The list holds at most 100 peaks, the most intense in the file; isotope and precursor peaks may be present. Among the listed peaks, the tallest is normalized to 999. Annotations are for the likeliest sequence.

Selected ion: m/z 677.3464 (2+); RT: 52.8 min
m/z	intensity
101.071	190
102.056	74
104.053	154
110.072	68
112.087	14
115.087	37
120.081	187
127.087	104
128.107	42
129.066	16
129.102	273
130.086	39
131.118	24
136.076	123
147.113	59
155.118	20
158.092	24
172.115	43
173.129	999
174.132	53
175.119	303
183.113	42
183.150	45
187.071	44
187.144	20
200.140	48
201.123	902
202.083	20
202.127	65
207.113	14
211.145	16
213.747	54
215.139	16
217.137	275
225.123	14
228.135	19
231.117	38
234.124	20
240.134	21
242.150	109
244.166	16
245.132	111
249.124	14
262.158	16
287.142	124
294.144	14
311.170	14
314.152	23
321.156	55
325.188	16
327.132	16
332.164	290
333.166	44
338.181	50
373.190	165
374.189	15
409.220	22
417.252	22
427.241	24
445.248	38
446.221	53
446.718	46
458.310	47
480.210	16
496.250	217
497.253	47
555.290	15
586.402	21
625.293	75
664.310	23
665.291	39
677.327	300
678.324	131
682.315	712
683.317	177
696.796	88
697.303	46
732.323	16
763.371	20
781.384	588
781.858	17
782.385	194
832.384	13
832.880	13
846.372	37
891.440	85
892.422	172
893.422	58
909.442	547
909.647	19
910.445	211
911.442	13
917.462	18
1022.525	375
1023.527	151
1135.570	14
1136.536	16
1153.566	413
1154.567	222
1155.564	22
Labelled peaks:
mz,ion
175.119,y1 +R
338.181,y2 +Y
409.220,y3 +A
496.250,y4 +S
625.293,y5 +E
682.315,y6 +G
781.384,y7 +V
909.442,y8 +Q
1022.525,y9 +L
1153.566,y10 +M
201.123,b2 +TV
332.164,b3 +M
445.248,b4 +L
158.092,y1-NH3
321.156,y2-NH3
664.310,y6-H2O
665.291,y6-NH3
763.371,y7-H2O
891.440,y8-H2O
892.422,y8-NH3
446.221,y8-H2O++
1136.536,y10-NH3
183.113,b2-H2O
314.152,b3-H2O
427.241,b4-H2O
555.290,b5-H2O
173.129,a2
417.252,a4
187.071,int. GE
200.140,int. QV-CO
217.137,int. ML-CO
228.135,int. QV
231.117,int. VM
242.150,int. LQ
245.132,int. ML
373.190,int. MLQ
101.071,Imm-Q
102.056,Imm-E
104.053,Imm-M
112.087,Imm-R-NH3
136.076,Imm-Y
174.132,a2 isotope
202.127,b2 isotope
333.166,b3 isotope
446.718,y8-H2O++ isotope
497.253,y4 isotope
683.317,y6 isotope
782.385,y7 isotope
893.422,y8-NH3 isotope
910.445,y8 isotope
911.442,y8 2nd isotope
1023.527,y9 isotope
1154.567,y10 isotope
1155.564,y10 2nd isotope
Candidate: TVMLQVGESAYR
Confidence: 0.99
Mods: none; Molecular formula: C58H96N16O19S; Calculated mass: 1352.6758 Da; Explained intensity: 80%; Protein: EF-hand domain-containing protein (DPMN_031890, A0A9D4RIF1); Residues: 355-366; Organism: Dreissena polymorpha; Precursor neutral mass: 1352.678 Da; Residues whose order the peaks leave open: T1-V2

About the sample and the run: Organism of origin: Dreissena polymorpha. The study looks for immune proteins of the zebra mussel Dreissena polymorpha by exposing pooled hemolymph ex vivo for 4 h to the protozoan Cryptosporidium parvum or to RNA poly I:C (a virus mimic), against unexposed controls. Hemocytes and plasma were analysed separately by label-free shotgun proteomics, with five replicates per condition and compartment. Proteolysis was carried out with trypsin. Measurements were performed with Q Exactive HF as the instrument.